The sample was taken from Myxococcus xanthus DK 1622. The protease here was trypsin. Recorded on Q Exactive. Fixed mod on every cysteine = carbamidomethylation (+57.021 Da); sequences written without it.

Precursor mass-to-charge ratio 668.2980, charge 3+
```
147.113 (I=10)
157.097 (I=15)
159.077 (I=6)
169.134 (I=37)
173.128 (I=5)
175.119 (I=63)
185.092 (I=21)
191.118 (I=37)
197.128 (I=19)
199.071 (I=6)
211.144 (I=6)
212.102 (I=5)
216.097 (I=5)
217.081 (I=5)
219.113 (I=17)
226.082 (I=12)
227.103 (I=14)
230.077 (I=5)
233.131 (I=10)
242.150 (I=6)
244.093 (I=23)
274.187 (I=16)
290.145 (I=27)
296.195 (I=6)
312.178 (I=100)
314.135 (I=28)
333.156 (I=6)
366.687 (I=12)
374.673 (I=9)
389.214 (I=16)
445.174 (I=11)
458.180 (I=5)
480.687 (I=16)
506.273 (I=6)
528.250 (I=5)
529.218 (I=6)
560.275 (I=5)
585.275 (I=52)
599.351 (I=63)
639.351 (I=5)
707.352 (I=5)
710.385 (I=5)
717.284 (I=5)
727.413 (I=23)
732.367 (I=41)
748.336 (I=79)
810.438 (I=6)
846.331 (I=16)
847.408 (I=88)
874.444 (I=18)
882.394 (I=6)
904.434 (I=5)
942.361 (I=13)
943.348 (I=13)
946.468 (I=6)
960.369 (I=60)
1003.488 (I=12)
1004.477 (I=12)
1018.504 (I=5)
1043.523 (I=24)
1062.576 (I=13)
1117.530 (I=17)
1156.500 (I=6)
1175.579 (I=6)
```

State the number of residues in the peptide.
18 amino acid residues.

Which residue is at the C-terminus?
The residue is arginine (R).

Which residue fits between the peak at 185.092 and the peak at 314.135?
The interval measures 129.043 and matches glutamate (E), residue mass 129.043.

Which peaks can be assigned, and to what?
y1 = 175.119, y2 = 312.178, y4 = 528.250, y5 = 585.275, y6 = 748.336, y6^2 = 374.673, y7 = 847.408, y8 = 946.468, y9 = 1043.523, b2 = 185.092, b3 = 314.135, b4 = 445.174, b7 = 717.284, b8 = 846.331, b9 = 960.369, b11 = 1156.500, b9-18 = 942.361, b9-17 = 943.348, a2 = 157.097, int(GT) = 159.077, int(PV-28) = 169.134, int(PV) = 197.128, int(TD-18) = 199.071, int(NP) = 212.102, int(SQ) = 216.097, int(TD) = 217.081, int(EN-18) = 226.082, int(PE) = 227.103, int(EN) = 244.093, int(PVV) = 296.195

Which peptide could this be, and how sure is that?
SPEMGSQENPVVYGTDHR [fairly high]

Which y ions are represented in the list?
y1, y2, y4, y5, y6, y7, y8 and y9.

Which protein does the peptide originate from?
Serine protease (MXAN_0587, Q1DER8), residues 38 to 55.